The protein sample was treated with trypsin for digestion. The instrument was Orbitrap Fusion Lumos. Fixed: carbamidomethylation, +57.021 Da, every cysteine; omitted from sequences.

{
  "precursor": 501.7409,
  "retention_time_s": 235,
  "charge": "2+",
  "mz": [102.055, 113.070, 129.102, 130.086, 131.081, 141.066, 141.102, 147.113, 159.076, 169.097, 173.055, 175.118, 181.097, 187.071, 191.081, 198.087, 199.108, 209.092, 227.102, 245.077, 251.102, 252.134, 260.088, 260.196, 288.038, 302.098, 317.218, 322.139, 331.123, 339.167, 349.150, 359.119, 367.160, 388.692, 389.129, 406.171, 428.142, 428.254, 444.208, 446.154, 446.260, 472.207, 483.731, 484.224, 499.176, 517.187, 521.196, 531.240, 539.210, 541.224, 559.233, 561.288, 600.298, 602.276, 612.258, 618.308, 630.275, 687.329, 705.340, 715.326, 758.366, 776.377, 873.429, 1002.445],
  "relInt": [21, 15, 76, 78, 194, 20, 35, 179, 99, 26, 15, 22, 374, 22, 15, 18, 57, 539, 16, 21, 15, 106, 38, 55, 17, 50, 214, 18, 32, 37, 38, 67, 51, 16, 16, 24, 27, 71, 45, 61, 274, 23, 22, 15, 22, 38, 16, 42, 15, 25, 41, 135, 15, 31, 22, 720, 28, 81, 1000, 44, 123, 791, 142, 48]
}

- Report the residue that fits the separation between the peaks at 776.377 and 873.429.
  Peak-to-peak difference 97.052; matches proline (P), residue mass 97.053.

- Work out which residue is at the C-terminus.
  Lysine, written K.

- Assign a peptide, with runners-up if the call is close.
  EPASGDEGIK (very high)

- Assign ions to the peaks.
  147.113 is y1; 260.196 is y2; 317.218 is y3; 446.260 is y4; 561.288 is y5; 618.308 is y6; 705.340 is y7; 776.377 is y8; 388.692 is y8++; 873.429 is y9; 227.102 is b2; 129.102 is y1-H2O; 130.086 is y1-NH3; 428.254 is y4-H2O; 600.298 is y6-H2O; 687.329 is y7-H2O; 758.366 is y8-H2O; 209.092 is b2-H2O; 367.160 is b4-H2O; 539.210 is b6-H2O; 102.055 is a1; 199.108 is a2; 131.081 is int. AS-CO; 141.066 is int. AS-H2O; 141.102 is int. PA-CO; 159.076 is int. AS; 169.097 is int. PA; 173.055 is int. GD; 187.071 is int. EG; 245.077 is int. DE; 260.088 is int. SGD; 302.098 is int. GDE; 331.123 is int. ASGD; 359.119 is int. GDEG; 389.129 is int. SGDE

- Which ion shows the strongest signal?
  Assignment for m/z 705.340: y7, i.e. the last 7 residues (SGDEGIK), charge 1+.

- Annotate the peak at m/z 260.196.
  At m/z 260.196 the ion is y2, which denotes the last 2 residues (IK), charge 1+.